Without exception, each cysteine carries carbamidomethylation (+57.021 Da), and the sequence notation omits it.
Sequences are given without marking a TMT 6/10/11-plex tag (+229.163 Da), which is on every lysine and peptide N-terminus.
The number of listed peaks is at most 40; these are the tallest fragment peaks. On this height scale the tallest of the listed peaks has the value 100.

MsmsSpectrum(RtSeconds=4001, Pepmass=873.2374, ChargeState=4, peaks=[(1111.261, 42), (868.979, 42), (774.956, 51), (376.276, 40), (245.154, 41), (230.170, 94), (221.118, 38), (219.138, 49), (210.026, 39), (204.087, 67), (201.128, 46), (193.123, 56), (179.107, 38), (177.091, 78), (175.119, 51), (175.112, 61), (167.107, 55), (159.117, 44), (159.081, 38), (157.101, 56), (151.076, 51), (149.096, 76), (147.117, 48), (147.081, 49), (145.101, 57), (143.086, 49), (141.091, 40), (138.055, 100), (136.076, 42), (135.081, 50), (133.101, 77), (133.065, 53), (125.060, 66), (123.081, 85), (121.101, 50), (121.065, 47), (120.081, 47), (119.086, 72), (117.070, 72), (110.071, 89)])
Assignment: TLFVKGLSEDTTEETLKESFEGSVR
Probability: 60%
Observed mass: 3488.920 Da
Identified fragments: 175.12 (y1); 774.96 (b10²⁺); 868.98 (parent-NH3⁴⁺); 120.08 (F immonium); 230.17 (intact tag)

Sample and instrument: Sample species: Mus musculus. RIPA lysis, acetone precipitation, reduction/alkylation, trypsin digestion, TMT11plex labelling per tissue (5 male, 5 female, pooled reference), ZIC-HILIC glycopeptide enrichment; nanoLC on Aurora column, Orbitrap Exploris 240, positive DDA, stepped HCD for glycopeptides. Digested with trypsin. Data were collected with HCD fragmentation on Orbitrap Exploris 240.